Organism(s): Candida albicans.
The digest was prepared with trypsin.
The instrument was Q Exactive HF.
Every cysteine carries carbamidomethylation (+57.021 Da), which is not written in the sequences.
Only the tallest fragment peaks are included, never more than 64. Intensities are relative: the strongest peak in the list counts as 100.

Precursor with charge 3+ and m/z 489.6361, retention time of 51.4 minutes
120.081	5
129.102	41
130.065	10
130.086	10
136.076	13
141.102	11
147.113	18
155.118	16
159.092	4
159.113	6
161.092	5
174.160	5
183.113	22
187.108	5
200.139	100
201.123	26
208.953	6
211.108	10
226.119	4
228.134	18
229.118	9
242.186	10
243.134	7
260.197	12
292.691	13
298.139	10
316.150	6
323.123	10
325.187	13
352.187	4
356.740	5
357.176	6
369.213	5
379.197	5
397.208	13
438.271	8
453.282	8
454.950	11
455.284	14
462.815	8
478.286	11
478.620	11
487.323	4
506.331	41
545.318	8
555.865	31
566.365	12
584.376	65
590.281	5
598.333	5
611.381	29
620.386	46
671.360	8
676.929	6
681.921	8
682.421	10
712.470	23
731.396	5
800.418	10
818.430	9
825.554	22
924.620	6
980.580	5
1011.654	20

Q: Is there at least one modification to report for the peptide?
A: No.

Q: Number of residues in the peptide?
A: Residue count: 14.

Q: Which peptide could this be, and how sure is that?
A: NIEVSVLKPGAVIK (0.99)

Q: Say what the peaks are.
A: 147.113 -> y1; 260.197 -> y2; 487.323 -> y5; 584.376 -> y6; 292.691 -> y6^2; 712.470 -> y7; 356.740 -> y7^2; 825.554 -> y8; 924.620 -> y9; 462.815 -> y9^2; 1011.654 -> y10; 506.331 -> y10^2; 555.865 -> y11^2; 620.386 -> y12^2; 676.929 -> y13^2; 228.134 -> b2; 357.176 -> b3; 980.580 -> b9; 129.102 -> y1-18; 130.086 -> y1-17; 242.186 -> y2-18; 611.381 -> y12-18^2; 211.108 -> b2-17; 200.139 -> a2; 159.113 -> internal VS-28; 187.108 -> internal VS; 201.123 -> internal EV-28; 226.119 -> internal PGA; 229.118 -> internal EV; 243.134 -> internal IE; 298.139 -> internal EVS-18; 316.150 -> internal EVS; 325.187 -> internal PGAV; 438.271 -> internal PGAVI

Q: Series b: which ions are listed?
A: b2, b3 and b9.

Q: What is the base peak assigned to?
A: At m/z 200.139: a2, corresponding to the first 2 residues (NI), charge 1+, minus CO.